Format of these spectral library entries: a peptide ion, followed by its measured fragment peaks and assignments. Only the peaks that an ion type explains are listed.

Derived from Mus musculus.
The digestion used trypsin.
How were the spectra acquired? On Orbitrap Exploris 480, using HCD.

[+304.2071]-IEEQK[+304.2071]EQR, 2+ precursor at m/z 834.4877
175.120 ... 80 (y1)
303.180 ... 72 (y2)
305.217 ... 28 (cleaved tag)
390.307 ... 23 (a1)
418.302 ... 34 (b1)
547.346 ... 34 (b2)
676.386 ... 26 (b3)
747.433 ... 24 (b7++)
825.482 ... 33 (p-H2O++)
825.977 ... 96 (p-NH3++)
992.589 ... 59 (y5)
1121.634 ... 67 (y6)
1250.674 ... 100 (y7)
Probability correct: 98%

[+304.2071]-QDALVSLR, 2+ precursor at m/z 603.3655
157.109 ... 2 (y1-H2O)
158.093 ... 10 (y1-NH3)
175.120 ... 53 (y1)
271.178 ... 7 (y2-NH3)
288.204 ... 7 (y2)
300.157 ... 4 (internal DAL)
358.210 ... 11 (y3-NH3)
375.237 ... 11 (y3)
399.225 ... 2 (internal DALV)
433.275 ... 7 (b1)
457.278 ... 3 (y4-NH3)
474.305 ... 7 (y4)
548.302 ... 29 (b2)
587.389 ... 4 (y5)
591.344 ... 2 (a3)
594.359 ... 3 (p-H2O++)
594.853 ... 4 (p-NH3++)
619.340 ... 34 (b3)
658.427 ... 100 (y6)
704.429 ... 5 (a4)
732.424 ... 41 (b4)
755.443 ... 2 (y7-H2O)
756.428 ... 3 (y7-NH3)
773.455 ... 11 (y7)
831.494 ... 13 (b5)
900.515 ... 10 (b6-H2O)
918.525 ... 9 (b6)
Probability correct: 99%